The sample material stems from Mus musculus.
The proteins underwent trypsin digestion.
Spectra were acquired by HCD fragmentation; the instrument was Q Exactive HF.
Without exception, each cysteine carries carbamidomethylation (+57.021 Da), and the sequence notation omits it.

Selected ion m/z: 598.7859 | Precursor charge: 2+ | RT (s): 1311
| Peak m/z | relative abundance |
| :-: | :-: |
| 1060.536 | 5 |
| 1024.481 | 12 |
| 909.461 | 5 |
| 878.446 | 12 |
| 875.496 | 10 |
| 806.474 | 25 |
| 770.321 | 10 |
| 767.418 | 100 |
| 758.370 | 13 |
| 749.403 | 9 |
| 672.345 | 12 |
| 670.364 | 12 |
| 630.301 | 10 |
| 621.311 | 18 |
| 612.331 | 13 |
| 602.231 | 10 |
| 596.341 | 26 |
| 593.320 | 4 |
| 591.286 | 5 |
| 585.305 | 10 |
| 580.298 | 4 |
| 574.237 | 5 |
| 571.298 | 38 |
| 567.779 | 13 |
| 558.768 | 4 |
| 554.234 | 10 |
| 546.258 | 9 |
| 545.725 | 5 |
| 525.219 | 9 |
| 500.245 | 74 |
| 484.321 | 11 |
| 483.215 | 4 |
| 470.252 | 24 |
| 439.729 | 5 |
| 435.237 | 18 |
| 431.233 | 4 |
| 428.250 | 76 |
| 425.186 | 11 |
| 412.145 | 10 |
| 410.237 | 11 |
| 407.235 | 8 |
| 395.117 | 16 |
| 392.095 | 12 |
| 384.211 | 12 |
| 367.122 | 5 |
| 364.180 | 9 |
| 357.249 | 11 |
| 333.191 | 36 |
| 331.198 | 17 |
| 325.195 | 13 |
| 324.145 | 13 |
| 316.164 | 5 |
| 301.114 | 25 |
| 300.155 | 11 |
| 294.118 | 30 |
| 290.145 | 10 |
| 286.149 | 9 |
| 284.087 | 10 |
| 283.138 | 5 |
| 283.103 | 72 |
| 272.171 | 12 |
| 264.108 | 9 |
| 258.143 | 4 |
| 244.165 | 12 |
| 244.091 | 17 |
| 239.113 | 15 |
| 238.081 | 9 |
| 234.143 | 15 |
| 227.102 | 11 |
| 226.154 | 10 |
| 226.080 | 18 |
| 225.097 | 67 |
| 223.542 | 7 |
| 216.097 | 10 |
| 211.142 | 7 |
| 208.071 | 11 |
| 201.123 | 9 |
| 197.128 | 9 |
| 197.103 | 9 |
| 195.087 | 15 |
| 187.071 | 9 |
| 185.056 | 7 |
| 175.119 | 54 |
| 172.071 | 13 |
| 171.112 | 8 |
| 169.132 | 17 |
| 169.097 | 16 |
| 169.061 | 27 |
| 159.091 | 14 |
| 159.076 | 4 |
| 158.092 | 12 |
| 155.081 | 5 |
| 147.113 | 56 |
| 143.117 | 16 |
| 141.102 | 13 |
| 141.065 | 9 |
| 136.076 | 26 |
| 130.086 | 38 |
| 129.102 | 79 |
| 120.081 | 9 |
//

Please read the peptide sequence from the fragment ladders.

The precursor ion at m/z 598.7859 carries charge 2+, so its neutral mass is 1195.557 Da.

y ions in order from the C-terminus, measured from water plus a proton (19.018):
y1 147.113: +128.095 = K
y2 333.191: +186.078 = W
y3 470.252: +137.061 = H
y4 571.298: +101.046 = T
y5 670.364: +99.066 = V
y6 767.418: +97.054 = P
MH+ exceeds the last y ion by 429.15, corresponding to a stretch that the mass alone does not identify

Here is the b series, read from the N-terminus and starting from a proton (1.007):
b(n) 187.071: +186.064 = a gap that may be W, or A + D, or E + G (this step gives no order)
b(n) 301.114: +114.043 = N

Joining the ladders at b 301.114 and y 767.418: 129.04 = E

Result: <gap 186.064>NEPVTHWK, incomplete where a mass is shown.

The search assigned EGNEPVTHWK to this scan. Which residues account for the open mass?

EG accounts for the 186.064 gap (calc. 186.064).
The peptide's calculated mass is 1195.562 Da.

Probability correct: 99%
Assignments: 767.418 = y6, 129.102 = y1-18, 283.103 = b3-18, 147.113 = y1, 130.086 = y1-17, 571.298 = y4, 333.191 = y2, 169.061 = b2-18, 301.114 = b3, 470.252 = y3, 621.311 = int. PVTHW, 435.237 = int. PVTH, 159.091 = imm(W), 878.446 = y7-18, 670.364 = y5, 384.211 = y6^2, 284.087 = b3-17, 412.145 = b4-18, 187.071 = b2, 749.403 = y6-18, 439.729 = y7-18^2, 316.164 = y2-17, 159.076 = a2